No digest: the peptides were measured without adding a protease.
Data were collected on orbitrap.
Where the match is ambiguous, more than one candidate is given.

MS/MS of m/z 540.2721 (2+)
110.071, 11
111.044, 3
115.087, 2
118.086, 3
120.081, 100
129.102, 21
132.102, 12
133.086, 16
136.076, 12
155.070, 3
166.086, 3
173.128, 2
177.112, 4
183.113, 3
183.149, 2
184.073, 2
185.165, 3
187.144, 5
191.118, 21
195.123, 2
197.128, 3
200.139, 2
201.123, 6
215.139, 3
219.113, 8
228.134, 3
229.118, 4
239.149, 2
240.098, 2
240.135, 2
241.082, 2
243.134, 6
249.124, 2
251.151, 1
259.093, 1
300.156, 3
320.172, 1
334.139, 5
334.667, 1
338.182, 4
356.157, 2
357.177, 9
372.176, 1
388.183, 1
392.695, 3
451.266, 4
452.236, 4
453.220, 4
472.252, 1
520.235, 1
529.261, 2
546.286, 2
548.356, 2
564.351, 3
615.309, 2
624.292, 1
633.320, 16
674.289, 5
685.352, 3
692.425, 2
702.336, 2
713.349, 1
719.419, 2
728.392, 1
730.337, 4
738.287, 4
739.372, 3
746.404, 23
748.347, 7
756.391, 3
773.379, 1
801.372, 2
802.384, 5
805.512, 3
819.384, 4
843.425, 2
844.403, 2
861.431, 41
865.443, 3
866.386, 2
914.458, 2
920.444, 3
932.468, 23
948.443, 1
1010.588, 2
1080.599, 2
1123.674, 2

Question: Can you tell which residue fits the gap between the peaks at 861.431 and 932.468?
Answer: Gap: 71.037 | Match: alanine (A) | Residue mass: 71.037

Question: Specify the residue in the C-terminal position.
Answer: Leucine or isoleucine (L/I).

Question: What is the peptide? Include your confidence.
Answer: FADLSREEL
Probability correct: 99%
Other possibilities: none found

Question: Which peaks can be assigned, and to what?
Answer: 120.081 -> imm F; 132.102 -> y1; 173.128 -> internal LS-CO; 183.113 -> internal LS-H2O; 191.118 -> a2; 201.123 -> internal LS; 219.113 -> b2; 229.118 -> internal DL; 241.082 -> internal EE-H2O; 243.134 -> y2-H2O; 259.093 -> internal EE; 300.156 -> internal ADL; 334.139 -> b3; 372.176 -> y3-H2O; 472.252 -> internal DLSR; 529.261 -> y4-NH3; 546.286 -> y4; 615.309 -> y5-H2O; 633.320 -> y5; 728.392 -> y6-H2O; 746.404 -> y6; 843.425 -> y7-H2O; 844.403 -> y7-NH3; 861.431 -> y7; 914.458 -> y8-H2O; 920.444 -> a8; 932.468 -> y8; 948.443 -> b8

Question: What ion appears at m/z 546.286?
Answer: Ion y4 is the peak at m/z 546.286: the last 4 residues (REEL), charge 1+.

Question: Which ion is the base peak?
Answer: That peak, m/z 120.081, is imm F: the immonium ion of phenylalanine.

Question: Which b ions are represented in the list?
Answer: b2, b3 and b8.